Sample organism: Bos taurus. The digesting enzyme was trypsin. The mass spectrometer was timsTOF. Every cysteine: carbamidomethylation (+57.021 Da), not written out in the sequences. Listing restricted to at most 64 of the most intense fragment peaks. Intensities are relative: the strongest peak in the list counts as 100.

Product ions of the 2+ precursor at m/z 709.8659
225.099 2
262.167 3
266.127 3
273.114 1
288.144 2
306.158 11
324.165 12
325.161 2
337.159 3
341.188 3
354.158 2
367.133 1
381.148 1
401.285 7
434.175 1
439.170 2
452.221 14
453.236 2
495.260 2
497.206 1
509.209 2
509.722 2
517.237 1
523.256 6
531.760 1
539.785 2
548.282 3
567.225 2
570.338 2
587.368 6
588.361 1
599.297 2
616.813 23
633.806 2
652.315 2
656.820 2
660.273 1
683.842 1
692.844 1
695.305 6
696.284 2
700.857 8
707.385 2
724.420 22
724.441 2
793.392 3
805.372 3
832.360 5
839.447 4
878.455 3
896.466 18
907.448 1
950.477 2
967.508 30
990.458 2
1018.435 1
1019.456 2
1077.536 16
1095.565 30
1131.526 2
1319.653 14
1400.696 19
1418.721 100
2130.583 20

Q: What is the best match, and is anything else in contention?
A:
1) VSHQAGDHWLIR: 0.99

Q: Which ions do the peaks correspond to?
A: b3-H2O = 306.158, b3 = 324.165, int HQA = 337.159, int AGDH = 381.148, y3 = 401.285, int DHW = 439.170, b4 = 452.221, a5 = 495.260, b9^2 = 509.722, b5 = 523.256, y9^2 = 548.282, y4-NH3 = 570.338, y4 = 587.368, y10^2 = 616.813, b7 = 695.305, precursor-H2O^2 = 700.857, y5-NH3 = 707.385, y5 = 724.420, b8 = 832.360, y6 = 839.447, y7-H2O = 878.455, y7 = 896.466, y8-NH3 = 950.477, y8 = 967.508, b9 = 1018.435, y9-H2O = 1077.536, y9 = 1095.565, b10 = 1131.526, y11 = 1319.653, precursor = 1418.721

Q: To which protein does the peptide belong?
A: Major vault protein (MVP, Q3SYU9), residues 349 to 360.

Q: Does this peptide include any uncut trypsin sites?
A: No missed sites.

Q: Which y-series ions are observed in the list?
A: y3, y4, y5, y6, y7, y8, y9, y10 and y11.